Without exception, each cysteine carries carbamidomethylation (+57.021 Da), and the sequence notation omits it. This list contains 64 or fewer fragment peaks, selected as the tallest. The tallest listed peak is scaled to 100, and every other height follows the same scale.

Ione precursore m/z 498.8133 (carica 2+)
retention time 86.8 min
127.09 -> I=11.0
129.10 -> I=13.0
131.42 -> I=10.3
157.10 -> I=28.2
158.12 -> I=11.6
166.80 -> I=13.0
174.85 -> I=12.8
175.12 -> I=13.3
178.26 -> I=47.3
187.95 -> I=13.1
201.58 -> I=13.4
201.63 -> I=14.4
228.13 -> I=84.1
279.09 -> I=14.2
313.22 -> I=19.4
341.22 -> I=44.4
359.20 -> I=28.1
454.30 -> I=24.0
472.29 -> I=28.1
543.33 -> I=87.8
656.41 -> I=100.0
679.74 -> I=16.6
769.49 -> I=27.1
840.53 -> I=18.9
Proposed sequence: (+43.01)-LAILALPSR, probability 0.90
Mods: carbamylation on the N-terminus
Molecular formula: C45H81N13O12
Mass error: -0.7 ppm
Bond coverage: 7 of 8
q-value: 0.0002
Taxon: Mus musculus
Residues whose order the peaks leave open: P7-S8
Fragment ions: 129.10 (a1); 157.10 (b1); 175.12 (y1); 228.13 (b2); 313.22 (a3); 341.22 (b3); 359.20 (y3); 454.30 (b4); 472.29 (y4); 543.33 (y5); 656.41 (y6); 769.49 (y7); 840.53 (y8)

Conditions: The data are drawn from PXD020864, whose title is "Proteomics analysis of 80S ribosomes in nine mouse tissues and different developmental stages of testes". The sample analysed here came from Mus musculus. Recorded for this sample: material: liver; time: adult; extract: 80S ribosome (monosome) proteins. The digest was prepared with trypsin. Fragment spectra were generated by HCD and measured on Orbitrap Fusion Lumos.